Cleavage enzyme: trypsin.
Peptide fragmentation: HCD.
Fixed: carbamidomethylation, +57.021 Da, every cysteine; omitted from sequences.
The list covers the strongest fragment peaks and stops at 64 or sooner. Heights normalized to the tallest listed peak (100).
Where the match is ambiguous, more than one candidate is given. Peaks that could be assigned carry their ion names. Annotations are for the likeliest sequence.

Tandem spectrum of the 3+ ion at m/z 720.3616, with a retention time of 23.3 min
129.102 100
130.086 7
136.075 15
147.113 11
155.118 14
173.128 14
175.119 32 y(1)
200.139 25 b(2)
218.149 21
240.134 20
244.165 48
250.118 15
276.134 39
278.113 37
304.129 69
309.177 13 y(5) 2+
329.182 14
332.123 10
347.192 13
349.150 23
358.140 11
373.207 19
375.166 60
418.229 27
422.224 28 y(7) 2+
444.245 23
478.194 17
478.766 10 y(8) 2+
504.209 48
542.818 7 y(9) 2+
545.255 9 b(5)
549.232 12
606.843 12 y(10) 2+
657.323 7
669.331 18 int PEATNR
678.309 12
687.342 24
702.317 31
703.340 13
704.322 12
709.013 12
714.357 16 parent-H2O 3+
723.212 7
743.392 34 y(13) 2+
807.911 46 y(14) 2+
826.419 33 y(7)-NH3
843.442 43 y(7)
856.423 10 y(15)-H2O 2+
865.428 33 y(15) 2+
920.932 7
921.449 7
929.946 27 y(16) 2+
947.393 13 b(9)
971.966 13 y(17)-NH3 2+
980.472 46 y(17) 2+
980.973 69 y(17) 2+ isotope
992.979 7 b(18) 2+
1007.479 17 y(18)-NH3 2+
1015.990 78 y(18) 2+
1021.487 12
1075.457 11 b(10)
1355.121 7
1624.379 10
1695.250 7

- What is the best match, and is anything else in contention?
  KATEDEGSEQKIPEATNRR
Match probability: 0.99

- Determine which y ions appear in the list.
  y1, y5, y7, y8, y9, y10, y13, y14, y15, y16, y17 and y18.

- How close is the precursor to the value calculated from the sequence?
  Theory gives m/z 720.3611; the error is then +0.7 ppm.